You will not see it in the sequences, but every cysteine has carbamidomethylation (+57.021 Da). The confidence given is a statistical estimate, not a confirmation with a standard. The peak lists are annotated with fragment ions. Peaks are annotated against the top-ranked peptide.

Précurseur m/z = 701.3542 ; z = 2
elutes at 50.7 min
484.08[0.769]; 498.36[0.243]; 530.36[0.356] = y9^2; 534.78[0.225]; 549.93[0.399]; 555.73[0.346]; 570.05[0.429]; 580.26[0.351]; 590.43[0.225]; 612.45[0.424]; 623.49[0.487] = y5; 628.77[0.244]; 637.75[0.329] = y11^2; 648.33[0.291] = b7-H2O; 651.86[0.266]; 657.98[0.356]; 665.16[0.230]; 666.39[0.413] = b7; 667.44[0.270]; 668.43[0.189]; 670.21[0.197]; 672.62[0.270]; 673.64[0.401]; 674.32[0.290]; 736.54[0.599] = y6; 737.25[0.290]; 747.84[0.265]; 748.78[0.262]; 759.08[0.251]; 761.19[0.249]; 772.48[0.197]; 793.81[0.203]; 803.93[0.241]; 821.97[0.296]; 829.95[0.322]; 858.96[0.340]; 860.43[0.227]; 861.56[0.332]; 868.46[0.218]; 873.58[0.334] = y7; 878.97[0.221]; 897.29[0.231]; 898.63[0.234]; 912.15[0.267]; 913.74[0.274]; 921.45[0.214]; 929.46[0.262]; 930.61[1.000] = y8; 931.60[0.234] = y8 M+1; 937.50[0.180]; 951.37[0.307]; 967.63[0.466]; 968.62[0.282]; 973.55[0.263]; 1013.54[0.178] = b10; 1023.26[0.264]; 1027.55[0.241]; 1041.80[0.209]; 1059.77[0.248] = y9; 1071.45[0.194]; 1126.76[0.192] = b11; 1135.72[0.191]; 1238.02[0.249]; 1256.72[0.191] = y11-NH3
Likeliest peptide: AGDVEGHLSFLEK
Confidence in the match: secure, 99%
Theoretical neutral mass: 1400.6936 Da
Matched intensity: 25%
Neutral mass: 1400.694 Da
Cleavage: one end was not made by the enzyme
Residues whose order the peaks leave open: A1-G2, D3-V4, S9-F10, E12-K13

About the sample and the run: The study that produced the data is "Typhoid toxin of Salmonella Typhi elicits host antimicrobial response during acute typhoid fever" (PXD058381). Source organism: Homo sapiens. Sample conditions: material: blood plasma, immunodepleted of 14 abundant proteins. Proteins were subjected to digestion with trypsin. These are CID spectra acquired on LTQ Orbitrap Elite. Fragment m/z values are accurate only to about 0.5.